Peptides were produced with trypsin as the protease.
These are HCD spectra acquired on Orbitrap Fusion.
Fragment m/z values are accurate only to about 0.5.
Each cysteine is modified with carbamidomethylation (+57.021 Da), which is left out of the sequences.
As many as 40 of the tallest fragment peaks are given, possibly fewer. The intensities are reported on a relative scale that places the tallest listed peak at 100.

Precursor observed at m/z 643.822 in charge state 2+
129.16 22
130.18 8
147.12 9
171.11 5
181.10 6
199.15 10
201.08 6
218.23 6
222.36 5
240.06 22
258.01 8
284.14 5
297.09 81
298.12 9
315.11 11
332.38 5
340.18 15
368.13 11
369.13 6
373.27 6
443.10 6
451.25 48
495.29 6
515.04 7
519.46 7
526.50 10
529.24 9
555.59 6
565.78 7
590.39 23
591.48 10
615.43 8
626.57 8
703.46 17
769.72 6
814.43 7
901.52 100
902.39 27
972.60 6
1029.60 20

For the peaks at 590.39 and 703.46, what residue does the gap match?
Measured gap 113.07 versus residue mass 113.08: a match to leucine or isoleucine (L/I).

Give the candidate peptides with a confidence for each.
  EQGAPTLAENTR | 99%

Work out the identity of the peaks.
{"240.06": "b_2-H2O", "258.01": "b_2", "297.09": "b_3-H2O", "315.11": "b_3", "368.13": "b_4-H2O", "373.27": "y_3-NH3", "451.25": "y_8²⁺", "519.46": "y_4", "590.39": "y_5", "591.48": "y_5+i", "703.46": "y_6", "901.52": "y_8", "902.39": "y_8+i", "972.60": "y_9", "1029.60": "y_10"}

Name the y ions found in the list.
y4, y5, y6, y8, y9 and y10.

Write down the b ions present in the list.
b2 and b3.